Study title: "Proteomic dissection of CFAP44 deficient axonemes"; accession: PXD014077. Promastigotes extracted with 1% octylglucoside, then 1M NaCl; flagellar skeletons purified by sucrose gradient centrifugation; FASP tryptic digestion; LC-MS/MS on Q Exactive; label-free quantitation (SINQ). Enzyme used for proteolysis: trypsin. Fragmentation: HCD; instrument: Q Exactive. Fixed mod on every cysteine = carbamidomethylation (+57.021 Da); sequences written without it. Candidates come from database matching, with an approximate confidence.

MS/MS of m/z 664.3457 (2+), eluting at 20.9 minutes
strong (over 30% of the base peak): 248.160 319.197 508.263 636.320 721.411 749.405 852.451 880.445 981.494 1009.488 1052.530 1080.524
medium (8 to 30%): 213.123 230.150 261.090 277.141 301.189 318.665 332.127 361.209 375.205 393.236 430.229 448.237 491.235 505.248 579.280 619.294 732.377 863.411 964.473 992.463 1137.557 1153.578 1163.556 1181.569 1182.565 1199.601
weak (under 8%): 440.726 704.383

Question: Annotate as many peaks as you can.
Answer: {"230.150": "y2-18", "248.160": "y2", "261.090": "internal-ME", "277.141": "b2-17", "301.189": "y3-18", "318.665": "b5^2+", "319.197": "y3", "332.127": "internal-MEA", "375.205": "b6^2+", "393.236": "b3", "430.229": "y4-18", "440.726": "b7^2+", "448.237": "y4", "491.235": "b4-17", "505.248": "b8^2+", "508.263": "b4", "579.280": "y5", "619.294": "b5-17", "636.320": "b5", "721.411": "a6", "732.377": "b6-17", "749.405": "b6", "852.451": "a7", "863.411": "b7-17", "880.445": "b7", "981.494": "a8", "992.463": "b8-17", "1009.488": "b8", "1052.530": "a9", "1080.524": "b9", "1153.578": "a10", "1163.556": "b10-18", "1181.569": "b10", "1182.565": "b10 13C"}

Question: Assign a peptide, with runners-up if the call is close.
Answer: RHVDQLMEATK
How sure: firm, 99%

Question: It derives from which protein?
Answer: GTP-binding protein (LMXM_08_29_2200, E9ALK3), residues 296 to 306.

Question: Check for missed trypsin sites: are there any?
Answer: 1; cleavage was missed after R1.